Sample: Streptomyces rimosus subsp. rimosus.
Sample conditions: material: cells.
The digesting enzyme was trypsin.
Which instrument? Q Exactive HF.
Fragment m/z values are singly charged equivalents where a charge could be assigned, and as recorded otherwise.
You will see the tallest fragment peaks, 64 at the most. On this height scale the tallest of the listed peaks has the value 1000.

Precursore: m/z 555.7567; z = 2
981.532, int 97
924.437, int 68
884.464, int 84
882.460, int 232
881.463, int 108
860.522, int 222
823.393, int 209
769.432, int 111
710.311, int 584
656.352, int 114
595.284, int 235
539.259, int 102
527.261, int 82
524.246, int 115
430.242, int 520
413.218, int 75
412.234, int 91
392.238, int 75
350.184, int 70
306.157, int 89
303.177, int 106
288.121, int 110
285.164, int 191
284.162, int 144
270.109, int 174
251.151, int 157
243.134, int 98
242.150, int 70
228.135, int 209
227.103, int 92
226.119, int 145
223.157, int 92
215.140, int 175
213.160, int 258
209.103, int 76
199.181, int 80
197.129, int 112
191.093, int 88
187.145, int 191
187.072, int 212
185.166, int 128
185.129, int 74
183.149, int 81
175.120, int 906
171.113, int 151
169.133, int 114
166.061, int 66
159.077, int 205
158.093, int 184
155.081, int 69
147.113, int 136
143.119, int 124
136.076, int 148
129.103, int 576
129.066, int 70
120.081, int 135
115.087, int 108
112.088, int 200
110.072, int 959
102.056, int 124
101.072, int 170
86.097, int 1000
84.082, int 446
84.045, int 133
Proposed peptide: DATIDAYGER [confident, 99%]
Elemental formula: C46H71N13O19 | Theoretical neutral mass: 1109.4989 Da | Precursor mass error: -0.1 ppm | Protein: F420-dependent glucose-6-phosphate dehydrogenase (fgd3, A0ABY3YWT6) | Residues: 317-326 | Observed mass: 1109.499 Da | Order not fixed by the main ion series: D1-A2, Y7-E9
Annotation:
981.532, int 97 = unassigned
924.437, int 68 = y_8
884.464, int 84 = unassigned
882.460, int 232 = unassigned
881.463, int 108 = unassigned
860.522, int 222 = unassigned
823.393, int 209 = y_7
769.432, int 111 = unassigned
710.311, int 584 = y_6
656.352, int 114 = unassigned
595.284, int 235 = y_5
539.259, int 102 = unassigned
527.261, int 82 = unassigned
524.246, int 115 = y_4
430.242, int 520 = unassigned
413.218, int 75 = unassigned
412.234, int 91 = unassigned
392.238, int 75 = unassigned
350.184, int 70 = unassigned
306.157, int 89 = unassigned
303.177, int 106 = unassigned
288.121, int 110 = b_3
285.164, int 191 = unassigned
284.162, int 144 = unassigned
270.109, int 174 = b_3-H2O
251.151, int 157 = unassigned
243.134, int 98 = unassigned
242.150, int 70 = unassigned
228.135, int 209 = unassigned
227.103, int 92 = unassigned
226.119, int 145 = unassigned
223.157, int 92 = unassigned
215.140, int 175 = unassigned
213.160, int 258 = unassigned
209.103, int 76 = unassigned
199.181, int 80 = unassigned
197.129, int 112 = unassigned
191.093, int 88 = unassigned
187.145, int 191 = unassigned
187.072, int 212 = b_2
185.166, int 128 = unassigned
185.129, int 74 = unassigned
183.149, int 81 = unassigned
175.120, int 906 = y_1
171.113, int 151 = unassigned
169.133, int 114 = unassigned
166.061, int 66 = unassigned
159.077, int 205 = a_2
158.093, int 184 = y_1-NH3
155.081, int 69 = unassigned
147.113, int 136 = unassigned
143.119, int 124 = unassigned
136.076, int 148 = imm Y
129.103, int 576 = unassigned
129.066, int 70 = unassigned
120.081, int 135 = unassigned
115.087, int 108 = unassigned
112.088, int 200 = imm R-NH3
110.072, int 959 = unassigned
102.056, int 124 = imm E
101.072, int 170 = unassigned
86.097, int 1000 = imm L/I
84.082, int 446 = unassigned
84.045, int 133 = imm E-H2O